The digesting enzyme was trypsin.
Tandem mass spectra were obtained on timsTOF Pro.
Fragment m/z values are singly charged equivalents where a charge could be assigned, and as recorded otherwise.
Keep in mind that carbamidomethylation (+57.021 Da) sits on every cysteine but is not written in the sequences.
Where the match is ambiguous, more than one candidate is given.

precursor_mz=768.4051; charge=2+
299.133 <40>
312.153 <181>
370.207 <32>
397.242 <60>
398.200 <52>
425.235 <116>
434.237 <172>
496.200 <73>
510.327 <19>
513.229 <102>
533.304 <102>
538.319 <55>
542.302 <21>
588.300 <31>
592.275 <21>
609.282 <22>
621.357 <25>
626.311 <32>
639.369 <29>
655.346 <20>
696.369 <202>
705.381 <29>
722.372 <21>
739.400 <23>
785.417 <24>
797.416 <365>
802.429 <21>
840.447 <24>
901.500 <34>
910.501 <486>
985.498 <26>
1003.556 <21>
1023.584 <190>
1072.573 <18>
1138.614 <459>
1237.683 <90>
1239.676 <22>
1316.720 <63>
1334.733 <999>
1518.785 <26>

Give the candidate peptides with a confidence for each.
SNPVDILTYVTWK, almost certain, 99%

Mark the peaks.
299.133 b3+; 312.153 int. PVD; 370.207 a4+; 398.200 b4+; 425.235 int. PVDI; 434.237 y3+; 496.200 b5-NH3+; 513.229 b5+; 533.304 y4+; 538.319 int. PVDIL; 609.282 b6-NH3+; 626.311 b6+; 639.369 int. PVDILT; 696.369 y5+; 722.372 b7-NH3+; 739.400 b7+; 797.416 y6+; 840.447 b8+; 910.501 y7+; 985.498 b9-H2O+; 1023.584 y8+; 1138.614 y9+; 1237.683 y10+; 1316.720 y11-H2O+; 1334.733 y11+

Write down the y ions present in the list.
y3, y4, y5, y6, y7, y8, y9, y10 and y11.